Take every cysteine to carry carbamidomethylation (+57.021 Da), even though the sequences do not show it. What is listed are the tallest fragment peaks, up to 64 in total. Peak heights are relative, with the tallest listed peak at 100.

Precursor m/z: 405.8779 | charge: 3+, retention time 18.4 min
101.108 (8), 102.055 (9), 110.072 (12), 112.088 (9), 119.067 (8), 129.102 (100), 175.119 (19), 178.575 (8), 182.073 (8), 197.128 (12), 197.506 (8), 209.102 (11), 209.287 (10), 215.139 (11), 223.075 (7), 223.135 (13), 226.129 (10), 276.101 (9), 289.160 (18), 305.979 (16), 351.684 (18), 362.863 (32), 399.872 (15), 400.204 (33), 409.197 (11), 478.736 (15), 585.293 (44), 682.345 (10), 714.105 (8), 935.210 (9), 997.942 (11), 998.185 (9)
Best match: EIRDQERGGR (99%)
Mods: none
Theoretical neutral mass: 1214.6116 Da
Share of listed intensity explained: 39%
Bond coverage: 6 of 9
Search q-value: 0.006
Source protein: Villin-1 (VIL1, P09327)
Protein's organism: Homo sapiens
Precursor neutral mass: 1214.612 Da
Residues the ladder does not order: I2-R3, Q5-E6
What each peak is:
a1	102.055
R-NH3 immonium	112.088
y1	175.119
a2	215.139
y4(2+)	223.135
y3	289.160
y6(2+)	351.684
y9(3+)	362.863
prec-H2O(3+)	399.872
prec-NH3(3+)	400.204
y7(2+)	409.197
y8-NH3(2+)	478.736

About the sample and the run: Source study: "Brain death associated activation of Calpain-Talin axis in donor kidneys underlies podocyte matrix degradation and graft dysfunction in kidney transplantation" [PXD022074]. In terms of species, the sample is from Homo sapiens. Experimental condition: run type: fraction series; material: kidney cortex biopsy, pooled; fraction: gel slice 08. Protein cleavage by trypsin. Mass spectrometer used: Q Exactive HF.